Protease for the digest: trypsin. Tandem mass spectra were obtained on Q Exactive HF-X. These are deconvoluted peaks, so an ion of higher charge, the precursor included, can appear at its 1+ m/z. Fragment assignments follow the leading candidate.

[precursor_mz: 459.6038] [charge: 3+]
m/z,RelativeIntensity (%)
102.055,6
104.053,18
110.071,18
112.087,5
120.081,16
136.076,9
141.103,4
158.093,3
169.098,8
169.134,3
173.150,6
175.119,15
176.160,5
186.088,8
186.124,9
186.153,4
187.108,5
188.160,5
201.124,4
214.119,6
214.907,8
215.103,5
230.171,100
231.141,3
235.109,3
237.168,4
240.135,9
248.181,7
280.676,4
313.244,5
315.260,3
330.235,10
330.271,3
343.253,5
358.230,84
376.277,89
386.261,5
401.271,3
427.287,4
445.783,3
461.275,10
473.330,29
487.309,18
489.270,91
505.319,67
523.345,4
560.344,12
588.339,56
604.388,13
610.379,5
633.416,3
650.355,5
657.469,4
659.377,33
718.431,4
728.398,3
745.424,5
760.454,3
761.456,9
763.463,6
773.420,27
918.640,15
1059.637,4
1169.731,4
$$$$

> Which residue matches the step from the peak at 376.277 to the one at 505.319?
Subtraction gives 129.042, which matches the residue mass of glutamate (E) (129.043).

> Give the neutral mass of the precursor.
Neutral mass: 1375.790 Da; formula: (m/z − 1.00728) × 3.

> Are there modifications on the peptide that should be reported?
Reportable modification: yes; a TMT 6/10/11-plex tag on the N-terminus and a TMT 6/10/11-plex tag on K8.

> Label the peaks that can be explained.
y1 376.277 | y2 505.319 | y3 604.388 | y4 718.431 | b1 358.230 | b2 489.270 | b3 588.339 | b4 659.377 | b5 773.420 | y2-H2O 487.309 | a1 330.235 | a2 461.275 | a3 560.344 | a5 745.424 | internal AN-CO 158.093 | internal AN 186.088 | internal NV-CO 186.124 | internal NV 214.119 | E immonium 102.055 | M immonium 104.053 | intact tag 230.171

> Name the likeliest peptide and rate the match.
[+229.1629]-QMVANVEK[+229.1629]
Confidence: 99%
Runners-up: n/a

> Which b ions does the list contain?
b1, b2, b3, b4 and b5.

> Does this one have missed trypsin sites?
There are none.

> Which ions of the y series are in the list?
y1, y2, y3 and y4.